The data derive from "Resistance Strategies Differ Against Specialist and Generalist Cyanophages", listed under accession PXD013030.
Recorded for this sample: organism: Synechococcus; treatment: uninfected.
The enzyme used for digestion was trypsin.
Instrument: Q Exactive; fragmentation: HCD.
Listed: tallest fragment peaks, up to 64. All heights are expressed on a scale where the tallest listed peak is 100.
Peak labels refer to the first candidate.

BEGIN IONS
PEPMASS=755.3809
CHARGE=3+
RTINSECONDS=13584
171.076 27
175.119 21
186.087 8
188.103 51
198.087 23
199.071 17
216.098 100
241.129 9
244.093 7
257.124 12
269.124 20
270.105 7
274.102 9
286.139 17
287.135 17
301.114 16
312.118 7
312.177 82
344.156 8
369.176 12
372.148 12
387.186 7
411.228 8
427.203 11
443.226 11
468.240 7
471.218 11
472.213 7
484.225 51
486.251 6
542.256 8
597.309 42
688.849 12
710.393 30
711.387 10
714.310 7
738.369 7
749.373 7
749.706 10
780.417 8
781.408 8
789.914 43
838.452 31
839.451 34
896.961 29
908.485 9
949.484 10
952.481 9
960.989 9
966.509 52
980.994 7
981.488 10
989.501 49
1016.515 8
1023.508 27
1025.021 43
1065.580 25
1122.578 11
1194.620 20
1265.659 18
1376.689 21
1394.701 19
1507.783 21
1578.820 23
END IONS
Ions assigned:
175.119 → y1 +R
312.177 → y2 +H
427.203 → y3 +D
484.225 → y4 +G
597.309 → y5 +L
710.393 → y6 +L
838.452 → y7 +Q
966.509 → y8 +Q
1065.580 → y9 +V
1194.620 → y10 +E
1265.659 → y11 +A
1394.701 → y12 +T[Formyl]
1507.783 → y13 +L
1578.820 → y14 +A
789.914 → y14(2+)
839.451 → y15(2+) +V
896.961 → y16(2+) +D
960.989 → y17(2+) +Q
989.501 → y18(2+) +G
1025.021 → y19(2+) +A
216.098 → b2 +NT
287.135 → b3 +A
344.156 → b4 +G
472.213 → b5 +Q
949.484 → y8-NH3
1376.689 → y12-H2O
688.849 → y12-H2O(2+)
781.408 → y14-NH3(2+)
952.481 → y17-NH3(2+)
980.994 → y18-NH3(2+)
1016.515 → y19-NH3(2+)
198.087 → b2-H2O
199.071 → b2-NH3
269.124 → b3-H2O
270.105 → b3-NH3
188.103 → a2
749.373 → precursor-H2O(3+)
749.706 → precursor-NH3(3+)
186.087 → int GQ
244.093 → int QD
257.124 → int QQ
286.139 → int DVA
301.114 → int GQD
372.148 → int AGQD
981.488 → y18-NH3(2+) iso1
Putative peptide: NTAGQDVALT[Formyl]AEVQQLLGDHR 90%
Mods: formylation on T10
Theoretical neutral mass: 2263.1193 Da
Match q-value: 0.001
Neutral mass: 2263.121 Da